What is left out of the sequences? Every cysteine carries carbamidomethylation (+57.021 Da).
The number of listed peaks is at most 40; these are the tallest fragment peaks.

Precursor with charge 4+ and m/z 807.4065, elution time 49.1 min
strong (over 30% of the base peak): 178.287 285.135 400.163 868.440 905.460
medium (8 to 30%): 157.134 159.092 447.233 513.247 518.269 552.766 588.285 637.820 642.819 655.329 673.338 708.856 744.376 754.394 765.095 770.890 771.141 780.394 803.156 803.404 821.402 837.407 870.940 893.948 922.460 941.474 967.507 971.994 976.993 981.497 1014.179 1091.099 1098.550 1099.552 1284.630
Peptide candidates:
#1 FHDIPNTAAHAVAAAADLGVWMVNVHASGGAR, almost certain
Explained intensity: 76% | Bonds covered: 20 of 31 | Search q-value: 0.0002 | From protein: Orotidine 5'-phosphate decarboxylase (pyrF, P58640) | Precursor neutral mass: 3225.597 Da
Fragment assignments:
159.092 → imm W
285.135 → b2
400.163 → b3
447.233 → y5
513.247 → b4
518.269 → y6
552.766 → b10 2+
588.285 → b11 2+
637.820 → b12 2+
642.819 → y12 2+
655.329 → y7
673.338 → b13 2+
708.856 → b14 2+
744.376 → b15 2+
754.394 → y8
770.890 → b16-H2O 2+
803.156 → parent-NH3 4+
803.404 → parent-NH3 4+ iso1
837.407 → b17 2+
868.440 → y9
893.948 → b18 2+
905.460 → y28 3+
922.460 → b19 2+
941.474 → y19 2+
967.507 → y10
971.994 → b20 2+
976.993 → y20 2+
981.497 → y30 3+
1098.550 → y11
1099.552 → y11 iso1
1284.630 → y12

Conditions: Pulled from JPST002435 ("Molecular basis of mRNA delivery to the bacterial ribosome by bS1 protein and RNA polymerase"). Taxon: Escherichia coli. Conditions of this sample: fraction: peptide SEC fraction 6. Proteins were cut into peptides with trypsin. Instrument: Orbitrap Fusion Lumos, HCD.